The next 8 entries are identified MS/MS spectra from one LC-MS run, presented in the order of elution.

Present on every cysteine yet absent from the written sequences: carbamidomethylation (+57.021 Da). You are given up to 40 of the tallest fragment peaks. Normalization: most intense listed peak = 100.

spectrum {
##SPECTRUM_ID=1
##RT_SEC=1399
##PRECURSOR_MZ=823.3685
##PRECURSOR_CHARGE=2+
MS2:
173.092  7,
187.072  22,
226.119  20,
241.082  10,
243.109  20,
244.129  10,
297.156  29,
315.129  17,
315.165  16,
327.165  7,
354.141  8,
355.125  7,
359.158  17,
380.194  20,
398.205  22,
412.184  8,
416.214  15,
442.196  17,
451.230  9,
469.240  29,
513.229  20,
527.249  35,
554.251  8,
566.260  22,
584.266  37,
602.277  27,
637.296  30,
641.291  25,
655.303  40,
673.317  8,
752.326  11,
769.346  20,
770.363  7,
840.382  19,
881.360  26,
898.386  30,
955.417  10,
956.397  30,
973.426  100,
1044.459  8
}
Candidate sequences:
1) AATATADAPATEQNQEG 90%
Calculated monoisotopic mass: 1644.7227 Da
Mass error: -0.2 ppm
Ions assigned:
m/z 973.426: y9
m/z 1044.459: y10
m/z 244.129: b3
m/z 315.165: b4
m/z 416.214: b5
m/z 602.277: b7
m/z 673.317: b8
m/z 770.363: b9
m/z 187.072: y2-18
m/z 315.129: y3-18
m/z 955.417: y9-18
m/z 956.397: y9-17
m/z 226.119: b3-18
m/z 297.156: b4-18
m/z 398.205: b5-18
m/z 469.240: b6-18
m/z 584.266: b7-18
m/z 655.303: b8-18
m/z 173.092: int AT
m/z 243.109: int QN
m/z 359.158: int TEQ
m/z 527.249: int PATEQ
m/z 641.291: int PATEQN

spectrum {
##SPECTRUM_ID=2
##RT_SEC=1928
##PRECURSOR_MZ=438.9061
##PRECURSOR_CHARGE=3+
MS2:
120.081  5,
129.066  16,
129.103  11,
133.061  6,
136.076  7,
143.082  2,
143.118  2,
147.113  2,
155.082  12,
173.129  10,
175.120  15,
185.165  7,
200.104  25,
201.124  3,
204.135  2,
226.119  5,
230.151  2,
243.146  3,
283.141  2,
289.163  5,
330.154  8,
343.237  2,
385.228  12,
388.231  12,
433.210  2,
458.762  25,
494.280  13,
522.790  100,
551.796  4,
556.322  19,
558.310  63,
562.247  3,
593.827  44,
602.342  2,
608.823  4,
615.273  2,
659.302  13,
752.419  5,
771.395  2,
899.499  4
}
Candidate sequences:
1) GAAAGAFGRPGGAVR 99%
Calculated monoisotopic mass: 1313.6953 Da
Mass error: +0.9 ppm
Ions assigned:
m/z 175.120: y1
m/z 556.322: y6
m/z 385.228: y8^2+
m/z 458.762: y9^2+
m/z 494.280: y10^2+
m/z 522.790: y11^2+
m/z 558.310: y12^2+
m/z 593.827: y13^2+
m/z 129.066: b2
m/z 200.104: b3
m/z 752.419: y8-17
m/z 143.082: int AA
m/z 155.082: int PG
m/z 283.141: int PGGA
m/z 120.081: imm. F

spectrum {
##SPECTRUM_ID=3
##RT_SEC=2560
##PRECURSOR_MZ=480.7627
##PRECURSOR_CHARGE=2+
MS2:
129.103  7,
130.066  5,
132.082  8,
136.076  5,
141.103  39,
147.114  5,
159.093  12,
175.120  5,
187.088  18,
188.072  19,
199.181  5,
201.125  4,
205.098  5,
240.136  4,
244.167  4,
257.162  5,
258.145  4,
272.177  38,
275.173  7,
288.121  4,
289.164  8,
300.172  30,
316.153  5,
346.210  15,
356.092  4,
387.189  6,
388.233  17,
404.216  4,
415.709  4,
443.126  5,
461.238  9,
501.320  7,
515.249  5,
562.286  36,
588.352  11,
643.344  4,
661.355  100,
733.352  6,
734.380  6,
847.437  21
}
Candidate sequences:
1) LWVTDAQK 99%
Calculated monoisotopic mass: 959.5076 Da
Mass error: +3.3 ppm
Ions assigned:
m/z 147.114: y1
m/z 275.173: y2
m/z 346.210: y3
m/z 461.238: y4
m/z 562.286: y5
m/z 661.355: y6
m/z 847.437: y7
m/z 300.172: b2
m/z 129.103: y1-18
m/z 257.162: y2-18
m/z 258.145: y2-17
m/z 643.344: y6-18
m/z 415.709: y7-17^2+
m/z 272.177: a2
m/z 201.125: int VT
m/z 288.121: int TDA
m/z 316.153: int VTD
m/z 387.189: int VTDA
m/z 159.093: imm. W

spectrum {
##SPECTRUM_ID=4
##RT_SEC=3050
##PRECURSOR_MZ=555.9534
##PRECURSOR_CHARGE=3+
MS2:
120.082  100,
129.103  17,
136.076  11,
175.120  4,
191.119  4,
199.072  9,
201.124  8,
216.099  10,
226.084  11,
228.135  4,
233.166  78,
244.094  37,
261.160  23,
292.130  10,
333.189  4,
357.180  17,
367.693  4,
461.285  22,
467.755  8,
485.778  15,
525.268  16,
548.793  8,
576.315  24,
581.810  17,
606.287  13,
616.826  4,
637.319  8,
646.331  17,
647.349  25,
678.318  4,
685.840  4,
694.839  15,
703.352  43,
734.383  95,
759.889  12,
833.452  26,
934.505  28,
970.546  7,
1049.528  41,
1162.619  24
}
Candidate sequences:
1) FLNELDTVSADSARK 99%
Calculated monoisotopic mass: 1664.8370 Da
Mass error: +0.8 ppm
Ions assigned:
m/z 461.285: y4
m/z 576.315: y5
m/z 647.349: y6
m/z 734.383: y7
m/z 367.693: y7^2+
m/z 833.452: y8
m/z 934.505: y9
m/z 467.755: y9^2+
m/z 1049.528: y10
m/z 525.268: y10^2+
m/z 1162.619: y11
m/z 581.810: y11^2+
m/z 646.331: y12^2+
m/z 703.352: y13^2+
m/z 759.889: y14^2+
m/z 261.160: b2
m/z 129.103: y1-18
m/z 637.319: y12-18^2+
m/z 694.839: y13-17^2+
m/z 233.166: a2
m/z 201.124: int TV
m/z 216.099: int NE-28
m/z 226.084: int NE-18
m/z 228.135: int LN
m/z 244.094: int NE
m/z 357.180: int LNE
m/z 120.082: imm. F

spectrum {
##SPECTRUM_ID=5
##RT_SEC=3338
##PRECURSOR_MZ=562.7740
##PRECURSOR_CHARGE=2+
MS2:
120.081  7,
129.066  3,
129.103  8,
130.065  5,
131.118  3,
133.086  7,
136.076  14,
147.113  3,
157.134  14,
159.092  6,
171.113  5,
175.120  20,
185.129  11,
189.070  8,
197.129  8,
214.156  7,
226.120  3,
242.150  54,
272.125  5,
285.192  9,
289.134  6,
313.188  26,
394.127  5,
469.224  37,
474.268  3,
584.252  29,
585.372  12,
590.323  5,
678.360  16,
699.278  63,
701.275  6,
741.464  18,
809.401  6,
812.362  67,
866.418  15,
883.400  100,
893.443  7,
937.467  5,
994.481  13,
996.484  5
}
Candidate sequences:
1) GAIAIDDYMR 99%
Calculated monoisotopic mass: 1123.5332 Da
Mass error: +0.2 ppm
Ions assigned:
m/z 175.120: y1
m/z 469.224: y3
m/z 584.252: y4
m/z 699.278: y5
m/z 812.362: y6
m/z 883.400: y7
m/z 996.484: y8
m/z 129.066: b2
m/z 242.150: b3
m/z 313.188: b4
m/z 289.134: y2-17
m/z 214.156: a3
m/z 285.192: a4
m/z 157.134: int AI-28
m/z 185.129: int AI
m/z 394.127: int DDY
m/z 136.076: imm. Y

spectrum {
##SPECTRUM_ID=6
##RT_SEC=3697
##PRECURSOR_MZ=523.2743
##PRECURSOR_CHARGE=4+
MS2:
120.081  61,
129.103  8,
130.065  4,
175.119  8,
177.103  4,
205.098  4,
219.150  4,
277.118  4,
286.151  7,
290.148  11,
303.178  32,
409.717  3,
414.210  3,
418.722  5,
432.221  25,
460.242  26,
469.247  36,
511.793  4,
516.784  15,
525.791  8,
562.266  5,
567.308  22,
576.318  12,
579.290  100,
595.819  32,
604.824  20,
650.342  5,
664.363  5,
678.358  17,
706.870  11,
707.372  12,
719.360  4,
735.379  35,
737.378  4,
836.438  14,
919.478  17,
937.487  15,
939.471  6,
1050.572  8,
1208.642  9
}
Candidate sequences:
1) AVHRGESVTITGFGVFEQR 99%
Calculated monoisotopic mass: 2089.0705 Da
Mass error: -1.1 ppm
Ions assigned:
m/z 175.119: y1
m/z 303.178: y2
m/z 432.221: y3
m/z 579.290: y4
m/z 290.148: y4^2+
m/z 678.358: y5
m/z 735.379: y6
m/z 939.471: y8
m/z 650.342: b6
m/z 737.378: b7
m/z 836.438: b8
m/z 418.722: b8^2+
m/z 937.487: b9
m/z 469.247: b9^2+
m/z 1050.572: b10
m/z 525.791: b10^2+
m/z 576.318: b11^2+
m/z 1208.642: b12
m/z 604.824: b12^2+
m/z 706.870: b14^2+
m/z 286.151: y2-17
m/z 414.210: y3-18
m/z 562.266: y4-17
m/z 719.360: b7-18
m/z 409.717: b8-18^2+
m/z 919.478: b9-18
m/z 460.242: b9-18^2+
m/z 516.784: b10-18^2+
m/z 567.308: b11-18^2+
m/z 595.819: b12-18^2+
m/z 177.103: int GF-28
m/z 205.098: int GF
m/z 277.118: int FE
m/z 120.081: imm. F
m/z 707.372: b14^2+ M+1

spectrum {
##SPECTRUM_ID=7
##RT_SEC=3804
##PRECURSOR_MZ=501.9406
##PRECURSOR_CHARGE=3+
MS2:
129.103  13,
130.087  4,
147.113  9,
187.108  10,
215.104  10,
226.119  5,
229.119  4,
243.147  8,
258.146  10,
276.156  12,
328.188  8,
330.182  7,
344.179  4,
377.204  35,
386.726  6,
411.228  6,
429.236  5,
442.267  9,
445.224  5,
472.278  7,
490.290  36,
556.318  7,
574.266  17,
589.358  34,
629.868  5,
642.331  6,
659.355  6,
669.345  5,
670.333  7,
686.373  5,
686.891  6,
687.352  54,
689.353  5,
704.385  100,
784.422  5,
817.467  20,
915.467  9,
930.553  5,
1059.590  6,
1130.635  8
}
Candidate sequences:
1) MNKAELIDVLTEK 99%
Calculated monoisotopic mass: 1502.8014 Da
Mass error: -1.0 ppm
Ions assigned:
m/z 147.113: y1
m/z 276.156: y2
m/z 377.204: y3
m/z 490.290: y4
m/z 589.358: y5
m/z 704.385: y6
m/z 817.467: y7
m/z 930.553: y8
m/z 1059.590: y9
m/z 1130.635: y10
m/z 629.868: y11^2+
m/z 686.891: y12^2+
m/z 445.224: b4
m/z 574.266: b5
m/z 687.352: b6
m/z 344.179: b6^2+
m/z 915.467: b8
m/z 129.103: y1-18
m/z 130.087: y1-17
m/z 258.146: y2-18
m/z 472.278: y4-18
m/z 686.373: y6-18
m/z 669.345: b6-18
m/z 659.355: a6
m/z 187.108: int DV-28
m/z 215.104: int DV
m/z 229.119: int ID
m/z 243.147: int NK
m/z 328.188: int IDV
m/z 429.236: int DVLT
m/z 442.267: int KAEL

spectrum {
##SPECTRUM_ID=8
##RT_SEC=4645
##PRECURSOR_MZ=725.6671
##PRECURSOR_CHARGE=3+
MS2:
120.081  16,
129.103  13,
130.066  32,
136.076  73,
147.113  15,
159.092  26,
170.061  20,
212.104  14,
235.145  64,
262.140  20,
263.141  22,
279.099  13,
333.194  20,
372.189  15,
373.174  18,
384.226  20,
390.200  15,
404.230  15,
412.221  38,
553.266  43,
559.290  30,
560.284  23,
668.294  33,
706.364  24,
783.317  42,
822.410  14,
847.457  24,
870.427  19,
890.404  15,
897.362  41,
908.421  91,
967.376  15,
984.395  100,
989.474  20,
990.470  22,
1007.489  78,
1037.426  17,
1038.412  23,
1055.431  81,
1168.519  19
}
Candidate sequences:
1) SPNIFFSDVLASNDDYQDK 99%
Calculated monoisotopic mass: 2173.9804 Da
Mass error: -0.4 ppm
Ions assigned:
m/z 147.113: y1
m/z 262.140: y2
m/z 390.200: y3
m/z 553.266: y4
m/z 668.294: y5
m/z 783.317: y6
m/z 897.362: y7
m/z 984.395: y8
m/z 1055.431: y9
m/z 1168.519: y10
m/z 412.221: b4
m/z 559.290: b5
m/z 706.364: b6
m/z 908.421: b8
m/z 1007.489: b9
m/z 129.103: y1-18
m/z 372.189: y3-18
m/z 373.174: y3-17
m/z 967.376: y8-17
m/z 1037.426: y9-18
m/z 1038.412: y9-17
m/z 890.404: b8-18
m/z 989.474: b9-18
m/z 990.470: b9-17
m/z 384.226: a4
m/z 212.104: int PN
m/z 279.099: int DY
m/z 120.081: imm. F
m/z 136.076: imm. Y

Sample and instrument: Digest: trypsin. Fragmentation by HCD; spectra measured on Q Exactive.